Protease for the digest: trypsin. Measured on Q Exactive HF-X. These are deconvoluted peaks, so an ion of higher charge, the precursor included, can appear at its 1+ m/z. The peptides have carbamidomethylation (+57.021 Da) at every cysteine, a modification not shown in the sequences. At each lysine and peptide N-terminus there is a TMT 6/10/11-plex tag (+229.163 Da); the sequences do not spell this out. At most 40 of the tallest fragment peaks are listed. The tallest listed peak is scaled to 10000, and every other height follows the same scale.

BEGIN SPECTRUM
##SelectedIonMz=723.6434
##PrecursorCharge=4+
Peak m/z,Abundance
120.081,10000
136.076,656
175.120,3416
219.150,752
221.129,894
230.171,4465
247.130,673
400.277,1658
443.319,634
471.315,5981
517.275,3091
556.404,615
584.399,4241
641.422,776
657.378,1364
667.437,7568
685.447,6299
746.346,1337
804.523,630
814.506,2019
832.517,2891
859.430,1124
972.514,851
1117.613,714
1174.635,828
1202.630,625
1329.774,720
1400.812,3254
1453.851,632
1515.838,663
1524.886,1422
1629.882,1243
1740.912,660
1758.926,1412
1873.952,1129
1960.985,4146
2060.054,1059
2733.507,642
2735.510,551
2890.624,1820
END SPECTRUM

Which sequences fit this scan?
1. GLAITFVSDENDAKILNDVQDR (confidence 0.99)

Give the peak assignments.
175.120 -> y1 +R, 517.275 -> y4 +VQD, 746.346 -> y6 +ND, 859.430 -> y7 +L, 972.514 -> y8 +I, 1329.774 -> y9 +K, 1400.812 -> y10 +A, 1515.838 -> y11 +D, 1629.882 -> y12 +N, 1758.926 -> y13 +E, 1873.952 -> y14 +D, 1960.985 -> y15 +S, 2060.054 -> y16 +V, 400.277 -> b2 +GL, 471.315 -> b3 +A, 584.399 -> b4 +I, 685.447 -> b5 +T, 832.517 -> b6 +F, 1740.912 -> y13-18, 667.437 -> b5-18, 814.506 -> b6-18, 443.319 -> a3, 556.404 -> a4, 804.523 -> a6, 120.081 -> imm(F), 230.171 -> tag ion

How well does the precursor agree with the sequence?
Taking 723.6433 as the calculated m/z, the error equals +0.1 ppm.